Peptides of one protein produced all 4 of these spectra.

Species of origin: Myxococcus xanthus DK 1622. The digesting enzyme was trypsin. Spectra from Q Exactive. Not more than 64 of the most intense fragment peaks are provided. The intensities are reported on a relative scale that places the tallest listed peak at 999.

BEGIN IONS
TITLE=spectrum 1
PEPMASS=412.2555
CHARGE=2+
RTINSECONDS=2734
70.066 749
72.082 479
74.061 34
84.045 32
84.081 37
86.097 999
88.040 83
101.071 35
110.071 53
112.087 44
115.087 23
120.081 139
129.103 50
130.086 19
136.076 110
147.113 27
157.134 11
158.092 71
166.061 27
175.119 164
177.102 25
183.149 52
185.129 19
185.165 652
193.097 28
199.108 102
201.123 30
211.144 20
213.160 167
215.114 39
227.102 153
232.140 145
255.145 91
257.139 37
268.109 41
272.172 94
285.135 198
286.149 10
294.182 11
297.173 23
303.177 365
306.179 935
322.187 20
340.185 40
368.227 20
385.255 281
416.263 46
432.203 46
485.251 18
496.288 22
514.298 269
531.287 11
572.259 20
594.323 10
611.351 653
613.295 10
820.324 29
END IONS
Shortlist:
1. VLPELPR [0.98]
What each peak is: 70.066 = P immonium, 72.082 = V immonium, 84.045 = E-H2O immonium, 86.097 = L/I immonium, 112.087 = R-NH3 immonium, 158.092 = y1-NH3, 175.119 = y1, 183.149 = internal LP-CO, 185.165 = a2, 199.108 = internal PE-CO, 211.144 = internal LP, 213.160 = b2, 227.102 = internal PE, 255.145 = y2-NH3, 272.172 = y2, 297.173 = y5-H2O++, 306.179 = y5++, 340.185 = internal LPE, 368.227 = y3-NH3, 385.255 = y3, 496.288 = y4-H2O, 514.298 = y4, 594.323 = y5-NH3, 611.351 = y5
Looks chimeric with: FHFGTDDLAGR, 3+, precursor 412.53. Ions: 232.140 = y2, 285.135 = b2, 303.177 = y3, 416.263 = y4, 432.203 = b3, 531.287 = y5, 820.324 = b7

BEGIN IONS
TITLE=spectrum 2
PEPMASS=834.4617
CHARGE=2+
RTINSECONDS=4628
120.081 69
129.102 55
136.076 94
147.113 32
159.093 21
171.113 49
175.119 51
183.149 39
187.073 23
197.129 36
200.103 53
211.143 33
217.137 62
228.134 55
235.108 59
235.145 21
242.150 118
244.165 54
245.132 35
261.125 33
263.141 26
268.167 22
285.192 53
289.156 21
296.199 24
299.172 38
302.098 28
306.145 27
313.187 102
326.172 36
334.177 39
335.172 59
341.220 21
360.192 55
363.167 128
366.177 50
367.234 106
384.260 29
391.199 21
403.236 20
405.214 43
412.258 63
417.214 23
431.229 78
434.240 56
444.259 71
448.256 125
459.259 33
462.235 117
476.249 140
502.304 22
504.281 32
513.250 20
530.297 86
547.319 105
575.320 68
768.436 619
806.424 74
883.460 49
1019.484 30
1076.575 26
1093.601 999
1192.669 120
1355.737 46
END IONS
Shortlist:
1. LGAAYVPLDPLNPATR [0.99]
What each peak is: 136.076 = Y immonium, 171.113 = b2, 175.119 = y1, 183.149 = internal PL-CO, 197.129 = internal VP, 200.103 = internal GAA, 211.143 = internal PL, 228.134 = internal LN, 235.108 = internal AY, 235.145 = internal YV-CO, 242.150 = b3, 263.141 = internal YV, 285.192 = a4, 306.145 = internal AAY, 313.187 = b4, 326.172 = internal PLD, 334.177 = internal AYV, 360.192 = internal YVP, 363.167 = internal GAAY, 405.214 = internal AAYV, 431.229 = internal AYVP, 444.259 = y4, 448.256 = a5, 476.249 = b5, 575.320 = b6, 768.436 = y7, 883.460 = y8, 1076.575 = y10-NH3, 1093.601 = y10, 1192.669 = y11, 1355.737 = y12

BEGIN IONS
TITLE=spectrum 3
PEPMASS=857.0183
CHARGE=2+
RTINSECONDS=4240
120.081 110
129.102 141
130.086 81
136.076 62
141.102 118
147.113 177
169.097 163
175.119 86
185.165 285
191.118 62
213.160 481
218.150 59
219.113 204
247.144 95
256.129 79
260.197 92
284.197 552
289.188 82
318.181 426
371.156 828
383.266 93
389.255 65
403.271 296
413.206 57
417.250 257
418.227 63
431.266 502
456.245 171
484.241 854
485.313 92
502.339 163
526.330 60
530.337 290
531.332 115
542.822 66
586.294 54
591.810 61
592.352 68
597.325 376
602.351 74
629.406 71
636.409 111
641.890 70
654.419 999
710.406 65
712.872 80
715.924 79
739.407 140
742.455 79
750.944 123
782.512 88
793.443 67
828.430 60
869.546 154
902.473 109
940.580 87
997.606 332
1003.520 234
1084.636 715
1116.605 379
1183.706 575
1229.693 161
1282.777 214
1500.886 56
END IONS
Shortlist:
1. LVAFVVSGASKPPSLLK [0.99]
What each peak is: 120.081 = F immonium, 129.102 = y1-H2O, 130.086 = y1-NH3, 147.113 = y1, 185.165 = a2, 191.118 = internal AF-CO, 213.160 = b2, 219.113 = internal AF, 247.144 = internal FV, 260.197 = y2, 284.197 = b3, 318.181 = internal VAF, 403.271 = a4, 417.250 = internal VAFV, 431.266 = b4, 502.339 = a5, 530.337 = b5, 542.822 = y11++, 592.352 = y12++, 629.406 = b6, 636.409 = y6-H2O, 641.890 = y13++, 654.419 = y6, 750.944 = y15++, 782.512 = y7, 869.546 = y8, 940.580 = y9, 997.606 = y10, 1084.636 = y11, 1183.706 = y12, 1282.777 = y13, 1500.886 = y15

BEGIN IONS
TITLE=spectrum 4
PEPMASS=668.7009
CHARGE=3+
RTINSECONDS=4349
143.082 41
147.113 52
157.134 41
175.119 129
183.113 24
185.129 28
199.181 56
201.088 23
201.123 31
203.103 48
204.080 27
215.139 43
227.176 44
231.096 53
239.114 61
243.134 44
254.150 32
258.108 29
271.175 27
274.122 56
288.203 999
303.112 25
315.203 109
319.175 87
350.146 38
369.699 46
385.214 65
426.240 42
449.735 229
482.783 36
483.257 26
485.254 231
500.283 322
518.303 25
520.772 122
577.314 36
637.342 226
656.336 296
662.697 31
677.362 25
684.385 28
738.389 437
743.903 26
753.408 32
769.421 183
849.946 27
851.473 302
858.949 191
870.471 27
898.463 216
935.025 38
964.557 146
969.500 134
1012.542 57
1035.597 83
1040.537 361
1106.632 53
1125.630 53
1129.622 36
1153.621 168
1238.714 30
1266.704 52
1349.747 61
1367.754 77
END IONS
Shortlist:
1. RIEAGEIEAALLTHPDIR [0.99]
What each peak is: 143.082 = internal AA, 157.134 = internal AL-CO, 175.119 = y1, 185.129 = internal AL, 199.181 = internal LL-CO, 201.088 = internal EA, 215.139 = internal LT, 227.176 = internal LL, 239.114 = internal TH, 243.134 = internal IE, 258.108 = internal EAG, 271.175 = y2-NH3, 288.203 = y2, 319.175 = y5++, 350.146 = internal HPD, 369.699 = y6++, 385.214 = b7++, 426.240 = y7++, 449.735 = b8++, 482.783 = y8++, 483.257 = y4-NH3, 485.254 = b9++, 500.283 = y4, 518.303 = y9++, 520.772 = b10++, 577.314 = b11++, 637.342 = y5, 656.336 = b6, 662.697 = precursor-H2O+++, 684.385 = b13++, 738.389 = y6, 743.903 = b14-H2O++, 769.421 = b7, 849.946 = b16-H2O++, 851.473 = y7, 858.949 = b16++, 870.471 = a8, 898.463 = b8, 964.557 = y8, 969.500 = b9, 1012.542 = a10, 1035.597 = y9, 1040.537 = b10, 1106.632 = y10, 1125.630 = a11, 1153.621 = b11, 1238.714 = a12, 1266.704 = b12, 1349.747 = b13-H2O, 1367.754 = b13

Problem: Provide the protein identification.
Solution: Amino acid adenyltransferase (MXAN_4305, Q1D4E3).

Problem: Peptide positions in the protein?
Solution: LGAAYVPLDPLNPATR (74-89), RIEAGEIEAALLTHPDIR (412-429), LVAFVVSGASKPPSLLK (444-460), VLPELPR (480-486).

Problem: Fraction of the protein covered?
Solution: 58 of 504 residues, which is 12%.